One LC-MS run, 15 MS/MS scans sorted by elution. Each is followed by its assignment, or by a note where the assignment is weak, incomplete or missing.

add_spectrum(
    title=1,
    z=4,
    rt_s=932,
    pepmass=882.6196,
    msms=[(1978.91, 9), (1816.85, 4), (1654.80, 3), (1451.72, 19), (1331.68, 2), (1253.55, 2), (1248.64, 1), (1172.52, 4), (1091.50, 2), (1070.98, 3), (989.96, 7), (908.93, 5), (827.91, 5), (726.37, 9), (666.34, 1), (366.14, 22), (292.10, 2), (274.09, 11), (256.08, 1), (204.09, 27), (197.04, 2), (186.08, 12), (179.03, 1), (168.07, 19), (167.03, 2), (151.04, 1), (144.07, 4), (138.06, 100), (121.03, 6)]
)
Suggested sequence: none found

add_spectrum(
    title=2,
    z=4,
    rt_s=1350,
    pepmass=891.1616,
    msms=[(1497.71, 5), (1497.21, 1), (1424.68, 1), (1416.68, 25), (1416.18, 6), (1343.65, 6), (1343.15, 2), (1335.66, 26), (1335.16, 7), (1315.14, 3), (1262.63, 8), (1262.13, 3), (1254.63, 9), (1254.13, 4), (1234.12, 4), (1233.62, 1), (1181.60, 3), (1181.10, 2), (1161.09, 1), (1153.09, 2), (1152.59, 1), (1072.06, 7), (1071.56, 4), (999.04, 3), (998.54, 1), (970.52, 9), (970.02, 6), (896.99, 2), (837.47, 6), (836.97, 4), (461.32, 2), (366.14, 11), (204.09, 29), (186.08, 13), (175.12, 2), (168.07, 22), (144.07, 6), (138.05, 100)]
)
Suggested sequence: no reliable match

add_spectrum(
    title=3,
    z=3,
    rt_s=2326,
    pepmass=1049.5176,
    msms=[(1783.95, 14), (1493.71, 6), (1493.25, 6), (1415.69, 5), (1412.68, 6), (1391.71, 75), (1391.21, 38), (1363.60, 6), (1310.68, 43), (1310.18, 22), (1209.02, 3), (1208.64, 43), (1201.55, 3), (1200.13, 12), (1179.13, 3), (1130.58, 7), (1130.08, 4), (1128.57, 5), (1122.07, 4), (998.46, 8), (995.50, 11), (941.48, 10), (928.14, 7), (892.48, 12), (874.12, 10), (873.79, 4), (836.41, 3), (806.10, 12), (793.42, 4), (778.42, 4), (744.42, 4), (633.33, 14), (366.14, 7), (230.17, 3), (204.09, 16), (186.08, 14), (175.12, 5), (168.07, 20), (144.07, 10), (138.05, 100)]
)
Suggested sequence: not identified

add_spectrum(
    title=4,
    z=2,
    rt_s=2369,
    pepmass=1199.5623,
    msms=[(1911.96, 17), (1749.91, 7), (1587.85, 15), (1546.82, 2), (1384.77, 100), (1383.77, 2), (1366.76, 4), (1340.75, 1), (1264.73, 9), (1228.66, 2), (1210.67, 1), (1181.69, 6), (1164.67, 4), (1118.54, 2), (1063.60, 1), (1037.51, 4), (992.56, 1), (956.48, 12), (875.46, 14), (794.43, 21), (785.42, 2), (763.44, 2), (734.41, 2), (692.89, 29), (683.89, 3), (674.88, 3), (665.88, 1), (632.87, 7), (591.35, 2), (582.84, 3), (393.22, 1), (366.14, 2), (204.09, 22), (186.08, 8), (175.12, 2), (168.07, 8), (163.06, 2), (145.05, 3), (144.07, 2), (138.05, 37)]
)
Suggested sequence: [TMTpro]-N[Glycan:HexNAc2Hex5]GTLVAFR, 90%
Theoretical neutral mass: 2397.1118 Da
From protein: Proteoglycan 4 (PRG4, Q92954)
Species: Homo sapiens
Residues the ladder does not order: G2-V5, A6-F7
Labelled peaks: 138.05 (oxonium HexNAc fragment); 144.07 (oxonium HexNAc fragment); 168.07 (oxonium HexNAc-2H2O); 175.12 (y1); 186.08 (oxonium HexNAc-H2O); 204.09 (oxonium HexNAc); 366.14 (oxonium HexHexNAc); 393.22 (y3); 591.35 (Y0(2+)); 692.89 (Y1(2+)); 763.44 (y7); 794.43 (Y2(2+)); 875.46 (Y3(2+)); 956.48 (Y4(2+)); 1037.51 (Y5(2+)); 1181.69 (Y0); 1384.77 (Y1); 1587.85 (Y2); 1749.91 (Y3); 1911.96 (Y4)

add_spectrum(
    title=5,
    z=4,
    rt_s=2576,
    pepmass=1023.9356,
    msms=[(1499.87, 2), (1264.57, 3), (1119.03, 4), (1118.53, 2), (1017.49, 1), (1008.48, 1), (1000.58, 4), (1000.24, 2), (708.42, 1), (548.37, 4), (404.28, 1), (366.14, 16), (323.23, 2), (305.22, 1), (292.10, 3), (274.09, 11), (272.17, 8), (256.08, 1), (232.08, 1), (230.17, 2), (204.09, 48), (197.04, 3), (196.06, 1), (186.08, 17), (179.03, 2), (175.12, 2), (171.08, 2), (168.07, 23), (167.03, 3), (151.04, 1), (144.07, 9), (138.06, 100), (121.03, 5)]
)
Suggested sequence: no peptide assigned

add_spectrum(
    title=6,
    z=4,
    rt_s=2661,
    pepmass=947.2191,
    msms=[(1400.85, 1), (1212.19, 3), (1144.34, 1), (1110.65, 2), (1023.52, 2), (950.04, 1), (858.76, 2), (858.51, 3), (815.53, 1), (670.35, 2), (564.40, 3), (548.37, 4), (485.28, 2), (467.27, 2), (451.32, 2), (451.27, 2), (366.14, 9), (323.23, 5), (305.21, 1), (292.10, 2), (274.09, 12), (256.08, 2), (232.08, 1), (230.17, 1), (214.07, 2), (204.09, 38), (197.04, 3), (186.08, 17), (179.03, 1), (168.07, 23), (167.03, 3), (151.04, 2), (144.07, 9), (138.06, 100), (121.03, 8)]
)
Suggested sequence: [TMTpro]-ANTTQPGIVEGGQVLK[TMTpro] carrying about 1566 Da of N-glycan of unsettled composition, 90%
Labelled peaks: 138.06 (oxonium HexNAc fragment); 144.07 (oxonium HexNAc fragment); 168.07 (oxonium HexNAc-2H2O); 186.08 (oxonium HexNAc-H2O); 204.09 (oxonium HexNAc); 305.21 (cleaved tag); 366.14 (oxonium HexHexNAc); 451.32 (y1); 564.40 (y2); 1110.65 (Y0(2+)); 1212.19 (Y1(2+)); 1400.85 (y11)

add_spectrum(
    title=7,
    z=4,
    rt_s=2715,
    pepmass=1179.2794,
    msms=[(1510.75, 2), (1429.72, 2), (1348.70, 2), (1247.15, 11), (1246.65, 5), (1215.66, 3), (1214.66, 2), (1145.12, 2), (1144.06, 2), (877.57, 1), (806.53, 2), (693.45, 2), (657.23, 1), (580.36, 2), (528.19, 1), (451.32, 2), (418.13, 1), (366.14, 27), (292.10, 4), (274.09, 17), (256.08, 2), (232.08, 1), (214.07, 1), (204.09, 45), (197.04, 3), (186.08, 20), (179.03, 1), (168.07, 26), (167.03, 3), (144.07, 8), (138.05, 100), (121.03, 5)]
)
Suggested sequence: [TMTpro]-ETNTTSQM[Oxidation]QAALLEK[TMTpro] with an N-glycan of about 2425 Da, composition not settled, 90%
Labelled peaks: 138.05 (oxonium HexNAc fragment); 144.07 (oxonium HexNAc fragment); 168.07 (oxonium HexNAc-2H2O); 186.08 (oxonium HexNAc-H2O); 204.09 (oxonium HexNAc); 274.09 (oxonium NeuAc-H2O); 292.10 (oxonium NeuAc); 366.14 (oxonium HexHexNAc); 451.32 (y1); 528.19 (oxonium Hex2HexNAc); 580.36 (y2); 657.23 (oxonium HexHexNAcNeuAc); 693.45 (y3); 806.53 (y4); 877.57 (y5); 1145.12 (Y0(2+)); 1246.65 (Y1(2+)); 1247.15 (Y1(2+) isotope)

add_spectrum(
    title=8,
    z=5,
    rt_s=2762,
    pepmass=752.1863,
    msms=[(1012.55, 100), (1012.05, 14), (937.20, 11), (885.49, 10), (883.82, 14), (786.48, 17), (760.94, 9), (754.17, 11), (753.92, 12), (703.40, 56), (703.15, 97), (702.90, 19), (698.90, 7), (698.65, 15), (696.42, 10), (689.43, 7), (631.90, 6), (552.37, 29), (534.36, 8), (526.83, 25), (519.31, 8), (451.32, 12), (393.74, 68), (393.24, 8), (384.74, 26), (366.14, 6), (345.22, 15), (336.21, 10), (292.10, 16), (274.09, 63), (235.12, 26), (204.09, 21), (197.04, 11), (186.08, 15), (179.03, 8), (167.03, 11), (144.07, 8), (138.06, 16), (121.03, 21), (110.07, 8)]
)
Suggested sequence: [TMTpro]-VDTK[TMTpro]PLEESSTLDPHTK[TMTpro] and O-linked sugar of composition HexNAc1Hex1NeuAc2 (+947.323 Da), position not fixed by the fragments, 90%
Labelled peaks: 110.07 (immonium H); 138.06 (oxonium HexNAc fragment); 144.07 (oxonium HexNAc fragment); 186.08 (oxonium HexNAc-H2O); 204.09 (oxonium HexNAc); 235.12 (internal-PH); 274.09 (oxonium NeuAc-H2O); 292.10 (oxonium NeuAc); 336.21 (y3-H2O(2+)); 345.22 (y3(2+)); 366.14 (oxonium HexHexNAc); 384.74 (y4-H2O(2+)); 393.74 (y4(2+)); 451.32 (y1); 519.31 (b2); 526.83 (b4(2+)); 534.36 (y2-H2O); 552.37 (y2); 631.90 (b6(2+)); 689.43 (y3); 696.42 (b7(2+)); 703.15 (Y0(4+)); 703.40 (Y0(4+) isotope); 753.92 (Y1(4+)); 754.17 (Y1(4+) isotope); 760.94 (b8(2+)); 786.48 (y4); 937.20 (Y0(3+)); 1012.55 (b13(2+))

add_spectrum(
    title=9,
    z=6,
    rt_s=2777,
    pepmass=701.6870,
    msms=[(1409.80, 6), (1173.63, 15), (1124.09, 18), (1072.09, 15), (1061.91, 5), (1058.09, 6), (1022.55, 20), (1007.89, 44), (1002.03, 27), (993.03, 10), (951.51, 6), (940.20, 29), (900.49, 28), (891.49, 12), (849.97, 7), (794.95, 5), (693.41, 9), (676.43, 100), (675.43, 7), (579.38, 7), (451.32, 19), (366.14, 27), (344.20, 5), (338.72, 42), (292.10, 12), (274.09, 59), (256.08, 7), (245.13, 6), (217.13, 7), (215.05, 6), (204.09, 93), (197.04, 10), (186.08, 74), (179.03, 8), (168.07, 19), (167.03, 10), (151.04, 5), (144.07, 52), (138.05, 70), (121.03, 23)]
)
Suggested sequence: no peptide assigned

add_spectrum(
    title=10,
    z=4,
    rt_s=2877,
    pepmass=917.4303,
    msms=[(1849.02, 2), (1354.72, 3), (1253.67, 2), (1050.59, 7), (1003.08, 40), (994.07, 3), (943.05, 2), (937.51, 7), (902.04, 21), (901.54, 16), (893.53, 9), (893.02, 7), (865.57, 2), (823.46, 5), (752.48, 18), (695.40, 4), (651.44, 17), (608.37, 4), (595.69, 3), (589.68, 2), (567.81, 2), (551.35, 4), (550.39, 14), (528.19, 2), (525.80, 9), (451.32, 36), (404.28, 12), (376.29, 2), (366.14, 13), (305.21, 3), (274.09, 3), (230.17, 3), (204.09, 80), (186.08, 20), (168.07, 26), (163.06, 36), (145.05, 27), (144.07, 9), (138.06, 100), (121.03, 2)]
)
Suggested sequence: [TMTpro]-VFGSQN[Glycan:HexNAc2Hex9]LTTVK[TMTpro], 90%
Theoretical neutral mass: 3665.6936 Da
From protein: Hypoxia up-regulated protein 1 (HYOU1, Q9Y4L1)
Species: Homo sapiens
Residues the ladder does not order: none
Labelled peaks: 138.06 (oxonium HexNAc fragment); 144.07 (oxonium HexNAc fragment); 168.07 (oxonium HexNAc-2H2O); 186.08 (oxonium HexNAc-H2O); 204.09 (oxonium HexNAc); 305.21 (cleaved tag); 366.14 (oxonium HexHexNAc); 376.29 (a1); 404.28 (b1); 451.32 (y1); 528.19 (oxonium Hex2HexNAc); 550.39 (y2); 551.35 (b2); 608.37 (b3); 651.44 (y3); 695.40 (b4); 752.48 (y4); 823.46 (b5); 865.57 (y5); 901.54 (Y0(2+)); 902.04 (Y0(2+) isotope); 937.51 (b6); 1003.08 (Y1(2+)); 1050.59 (b7)

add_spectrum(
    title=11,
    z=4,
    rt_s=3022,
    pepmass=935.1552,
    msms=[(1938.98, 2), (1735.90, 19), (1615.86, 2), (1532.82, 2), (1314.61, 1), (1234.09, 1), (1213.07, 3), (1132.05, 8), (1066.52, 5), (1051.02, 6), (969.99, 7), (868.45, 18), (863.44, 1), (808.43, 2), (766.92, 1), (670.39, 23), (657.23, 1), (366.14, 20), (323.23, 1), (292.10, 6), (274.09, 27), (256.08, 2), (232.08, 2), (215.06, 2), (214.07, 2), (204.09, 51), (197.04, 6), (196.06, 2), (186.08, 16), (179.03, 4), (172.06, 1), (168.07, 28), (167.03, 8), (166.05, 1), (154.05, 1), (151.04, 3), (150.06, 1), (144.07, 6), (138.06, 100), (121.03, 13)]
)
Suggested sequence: none found

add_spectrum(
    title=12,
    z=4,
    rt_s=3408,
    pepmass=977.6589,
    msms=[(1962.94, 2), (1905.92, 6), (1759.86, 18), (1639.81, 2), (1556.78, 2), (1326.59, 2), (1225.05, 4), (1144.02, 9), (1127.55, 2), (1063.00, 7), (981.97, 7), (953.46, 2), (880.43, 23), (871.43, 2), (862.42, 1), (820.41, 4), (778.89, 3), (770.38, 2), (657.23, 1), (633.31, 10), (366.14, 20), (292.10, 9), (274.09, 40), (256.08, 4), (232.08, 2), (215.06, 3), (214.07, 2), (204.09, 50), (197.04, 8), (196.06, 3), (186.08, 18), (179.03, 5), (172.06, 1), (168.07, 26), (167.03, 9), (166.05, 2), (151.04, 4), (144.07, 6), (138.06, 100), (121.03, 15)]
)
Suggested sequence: not identified

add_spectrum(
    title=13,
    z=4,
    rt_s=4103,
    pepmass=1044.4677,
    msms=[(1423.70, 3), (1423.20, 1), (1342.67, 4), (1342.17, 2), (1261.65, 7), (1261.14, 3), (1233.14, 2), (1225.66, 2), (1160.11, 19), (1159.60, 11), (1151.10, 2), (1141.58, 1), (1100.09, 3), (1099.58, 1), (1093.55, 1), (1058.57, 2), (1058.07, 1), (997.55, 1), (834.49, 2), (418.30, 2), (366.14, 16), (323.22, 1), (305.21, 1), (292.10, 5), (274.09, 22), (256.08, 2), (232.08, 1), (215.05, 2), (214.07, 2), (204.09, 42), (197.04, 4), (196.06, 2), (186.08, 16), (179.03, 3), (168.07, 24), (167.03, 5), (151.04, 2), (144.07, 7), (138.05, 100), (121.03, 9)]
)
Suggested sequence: [TMTpro]-LSSLEYLDLSSNNLSR plus an N-glycan near 2060 Da; its composition is open, 90%
Labelled peaks: 138.05 (oxonium HexNAc fragment); 144.07 (oxonium HexNAc fragment); 168.07 (oxonium HexNAc-2H2O); 186.08 (oxonium HexNAc-H2O); 204.09 (oxonium HexNAc); 274.09 (oxonium NeuAc-H2O); 292.10 (oxonium NeuAc); 305.21 (cleaved tag); 366.14 (oxonium HexHexNAc); 418.30 (b1); 834.49 (b5); 997.55 (b6); 1058.07 (Y0(2+)); 1058.57 (Y0(2+) isotope); 1159.60 (Y1(2+)); 1160.11 (Y1(2+) isotope); 1225.66 (b8); 1261.14 (Y2(2+)); 1261.65 (Y2(2+) isotope); 1342.17 (Y3(2+)); 1342.67 (Y3(2+) isotope); 1423.20 (Y4(2+))

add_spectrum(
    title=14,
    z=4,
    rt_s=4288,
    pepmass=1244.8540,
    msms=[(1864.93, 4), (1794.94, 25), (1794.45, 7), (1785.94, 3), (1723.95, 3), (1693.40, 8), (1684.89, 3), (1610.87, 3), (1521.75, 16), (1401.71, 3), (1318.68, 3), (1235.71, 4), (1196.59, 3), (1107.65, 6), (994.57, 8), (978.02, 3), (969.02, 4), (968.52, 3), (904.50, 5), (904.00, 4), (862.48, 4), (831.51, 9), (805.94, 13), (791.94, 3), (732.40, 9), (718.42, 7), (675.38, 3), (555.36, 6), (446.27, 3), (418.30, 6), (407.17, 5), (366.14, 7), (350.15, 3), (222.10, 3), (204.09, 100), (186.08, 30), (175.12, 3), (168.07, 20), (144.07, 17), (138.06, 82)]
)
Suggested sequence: none found

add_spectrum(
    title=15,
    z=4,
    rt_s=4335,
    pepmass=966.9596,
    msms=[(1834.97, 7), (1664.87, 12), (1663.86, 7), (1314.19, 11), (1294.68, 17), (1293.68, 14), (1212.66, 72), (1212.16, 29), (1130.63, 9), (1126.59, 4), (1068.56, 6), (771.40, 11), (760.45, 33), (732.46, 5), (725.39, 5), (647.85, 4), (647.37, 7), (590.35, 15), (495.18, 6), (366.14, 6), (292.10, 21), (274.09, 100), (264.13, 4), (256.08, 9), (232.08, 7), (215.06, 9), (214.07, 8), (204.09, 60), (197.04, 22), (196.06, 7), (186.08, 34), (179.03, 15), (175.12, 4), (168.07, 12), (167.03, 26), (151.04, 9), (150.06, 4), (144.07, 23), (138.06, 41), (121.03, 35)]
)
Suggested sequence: no peptide assigned

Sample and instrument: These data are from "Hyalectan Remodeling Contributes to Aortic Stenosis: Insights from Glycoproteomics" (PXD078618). The analysed material came from Homo sapiens. Guanidine HCl extracts of valve leaflets; reduction, alkylation, trypsin/LysC digestion, C18 cleanup, TMTpro 16plex labelling, HILIC-Z glycopeptide enrichment into 16 fractions; nanoLC C18 on Orbitrap Ascend with HCD-alt-EThcD. Sample details: material: aortic valve leaflet; extract: guanidine HCl extract, glycopeptide enriched (HILIC-Z); multiplexed groups: control valve, noncalcified and calcified regions of diseased valve, pooled reference. Digested with trypsin. Mass spectrometer: Orbitrap Ascend. Fragmentation method: HCD.